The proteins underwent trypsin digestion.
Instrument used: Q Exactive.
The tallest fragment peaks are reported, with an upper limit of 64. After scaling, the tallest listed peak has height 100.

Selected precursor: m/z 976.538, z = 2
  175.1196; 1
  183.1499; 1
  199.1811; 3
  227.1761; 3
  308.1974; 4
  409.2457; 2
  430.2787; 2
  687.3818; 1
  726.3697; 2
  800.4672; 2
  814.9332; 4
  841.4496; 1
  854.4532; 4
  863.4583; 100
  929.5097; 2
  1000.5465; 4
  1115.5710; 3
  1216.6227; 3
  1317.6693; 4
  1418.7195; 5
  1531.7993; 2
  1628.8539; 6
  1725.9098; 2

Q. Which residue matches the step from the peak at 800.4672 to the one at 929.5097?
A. Between the peaks lies a gap of 129.0425, matching glutamate (E), for which the residue mass is 129.0426.

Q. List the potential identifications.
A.
1. LLPPLTTTDAEIQEALAR: 99%

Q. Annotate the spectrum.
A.
* 175.1196 = y1
* 430.2787 = y4
* 687.3818 = y6
* 800.4672 = y7
* 929.5097 = y8
* 1000.5465 = y9
* 1115.5710 = y10
* 1216.6227 = y11
* 1317.6693 = y12
* 1418.7195 = y13
* 1531.7993 = y14
* 1628.8539 = y15
* 814.9332 = y15(2+)
* 1725.9098 = y16
* 863.4583 = y16(2+)
* 227.1761 = b2
* 854.4532 = y16-H2O(2+)
* 199.1811 = a2
* 308.1974 = int LPP
* 409.2457 = int PPLT